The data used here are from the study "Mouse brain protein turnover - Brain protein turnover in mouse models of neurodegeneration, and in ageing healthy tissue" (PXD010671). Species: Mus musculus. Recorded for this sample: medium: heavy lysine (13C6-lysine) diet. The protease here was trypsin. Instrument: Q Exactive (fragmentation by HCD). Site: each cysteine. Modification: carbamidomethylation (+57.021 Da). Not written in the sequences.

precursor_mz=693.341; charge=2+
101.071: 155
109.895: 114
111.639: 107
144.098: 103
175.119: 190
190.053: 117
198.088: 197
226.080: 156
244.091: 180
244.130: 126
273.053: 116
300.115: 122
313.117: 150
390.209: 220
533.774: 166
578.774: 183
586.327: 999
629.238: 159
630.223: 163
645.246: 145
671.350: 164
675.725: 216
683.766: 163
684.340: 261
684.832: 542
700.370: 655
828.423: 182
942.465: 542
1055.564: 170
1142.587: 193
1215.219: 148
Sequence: QDSLNQNPVSQR
Assignment confidence: 99%
Other candidates: none
Mods: none
Calculated mass: 1384.6695 Da
Intensity explained: 65%
Cleavages seen: 8 of 11
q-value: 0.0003
From protein: Glutamate receptor ionotropic, NMDA 2A (Grin2a, P35436)
Protein's organism: Mus musculus
Residues the ladder does not order: Q1-D2, P8-V9, S10-Q11
Annotated peaks: a1 = 101.071, y1 = 175.119, b2-H2O = 226.080, b2 = 244.091, b3-H2O = 313.117, y3 = 390.209, y5 = 586.327, prec-H2O++ = 684.340, prec-NH3++ = 684.832, y6 = 700.370, y7 = 828.423, y8 = 942.465, y9 = 1055.564, y10 = 1142.587